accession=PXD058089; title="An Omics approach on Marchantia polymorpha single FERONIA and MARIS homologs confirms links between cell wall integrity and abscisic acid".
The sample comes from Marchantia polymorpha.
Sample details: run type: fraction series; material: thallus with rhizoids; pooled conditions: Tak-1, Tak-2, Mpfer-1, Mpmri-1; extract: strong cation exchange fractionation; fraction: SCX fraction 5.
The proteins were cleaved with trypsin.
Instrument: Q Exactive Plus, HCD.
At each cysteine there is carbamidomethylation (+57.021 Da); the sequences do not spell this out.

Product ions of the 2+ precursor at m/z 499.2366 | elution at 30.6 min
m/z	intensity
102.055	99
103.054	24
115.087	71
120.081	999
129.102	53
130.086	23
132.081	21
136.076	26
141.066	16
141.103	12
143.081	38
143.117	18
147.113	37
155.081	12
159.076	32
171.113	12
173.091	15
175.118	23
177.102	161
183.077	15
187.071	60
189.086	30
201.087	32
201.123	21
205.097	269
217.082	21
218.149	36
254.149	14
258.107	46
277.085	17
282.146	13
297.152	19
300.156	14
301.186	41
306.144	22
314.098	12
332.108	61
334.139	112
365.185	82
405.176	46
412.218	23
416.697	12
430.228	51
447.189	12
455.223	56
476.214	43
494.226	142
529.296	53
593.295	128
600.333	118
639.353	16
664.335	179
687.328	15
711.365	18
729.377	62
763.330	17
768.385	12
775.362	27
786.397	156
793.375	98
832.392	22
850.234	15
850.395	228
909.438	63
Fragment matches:
147.113 y1 +K
218.149 y2 +A
365.185 y3 +M[+15.9949]
494.226 y4 +E
593.295 y5 +V
297.152 y5(2+)
664.335 y6 +A
793.375 y7 +E
850.395 y8 +G
205.097 b2 +FG
334.139 b3 +E
405.176 b4 +A
129.102 y1-18
130.086 y1-17
201.123 y2-17
301.186 y3-64
430.228 y4-64
476.214 y4-18
529.296 y5-64
600.333 y6-64
729.377 y7-64
775.362 y7-18
786.397 y8-64
832.392 y8-18
416.697 y8-18(2+)
177.102 a2
306.144 a3
143.117 int AV-28
159.076 int GE-28
171.113 int AV
173.091 int EA-28
183.077 int EA-18
187.071 int GE
201.087 int EA
258.107 int GEA
277.085 int EM[+15.9949]
282.146 int EAV-18
300.156 int EAV
447.189 int AVEM[+15.9949]
102.055 imm(E)
120.081 imm(F)
Sequence: FGEAVEM[+15.9949]AK
Estimated confidence: 99%
Runners-up: nothing close
Modifications: oxidation on M7
Molecular formula: C43H68N10O15S
Intensity explained: 85%
Bond coverage: 8 of 8
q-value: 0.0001
Protein's organism: Marchantia polymorpha
Precursor neutral mass: 996.459 Da